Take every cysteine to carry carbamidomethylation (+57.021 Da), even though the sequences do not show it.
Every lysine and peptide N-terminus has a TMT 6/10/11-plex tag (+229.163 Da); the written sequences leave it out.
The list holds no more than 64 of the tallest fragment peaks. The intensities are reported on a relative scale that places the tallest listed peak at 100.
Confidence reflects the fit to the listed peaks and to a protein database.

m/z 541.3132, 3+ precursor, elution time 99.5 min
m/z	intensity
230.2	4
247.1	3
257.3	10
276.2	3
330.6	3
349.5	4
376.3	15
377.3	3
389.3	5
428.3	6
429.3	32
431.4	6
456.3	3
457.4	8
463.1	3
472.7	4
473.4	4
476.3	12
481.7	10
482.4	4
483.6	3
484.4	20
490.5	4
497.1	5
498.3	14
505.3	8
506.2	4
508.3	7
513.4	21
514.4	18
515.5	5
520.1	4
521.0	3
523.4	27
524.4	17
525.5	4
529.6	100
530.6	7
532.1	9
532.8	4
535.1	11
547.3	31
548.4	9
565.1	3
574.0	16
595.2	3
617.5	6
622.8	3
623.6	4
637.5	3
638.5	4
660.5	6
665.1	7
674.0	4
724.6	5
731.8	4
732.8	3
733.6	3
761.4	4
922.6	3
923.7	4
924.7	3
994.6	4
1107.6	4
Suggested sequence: GLFWQTIASLTR 99%
Calculated mass: 1620.9191 Da
Error: -0.8 ppm
Share of listed intensity explained: 35%
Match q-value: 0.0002
Protein: Bicarbonate transport system permease protein CmpB (cmpB, Q55106)
Position in protein: 81-92
Neutral mass: 1620.918 Da
Residues whose order the peaks leave open: G1-Q5, I7-A8
Peaks accounted for: 276.2 (y2), 389.3 (y3), 476.3 (y4), 660.5 (y6), 761.4 (y7), 481.7 (b6 2+), 574.0 (b8 2+), 617.5 (b9 2+), 674.0 (b10 2+), 724.6 (b11 2+), 529.6 (b7-H2O 2+ or y9-H2O 2+), 547.3 (y5 or b3)

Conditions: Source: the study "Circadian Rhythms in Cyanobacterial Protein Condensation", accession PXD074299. Source organism: Synechococcus elongatus PCC 7942 = FACHB-805. Recorded for this sample: strain: PCC 7942; time: dusk; extract: insoluble pellet fraction. Cleaved with trypsin. MS instrument: Orbitrap Fusion Lumos | fragmentation: CID. Fragment tolerance: 0.5 m/z.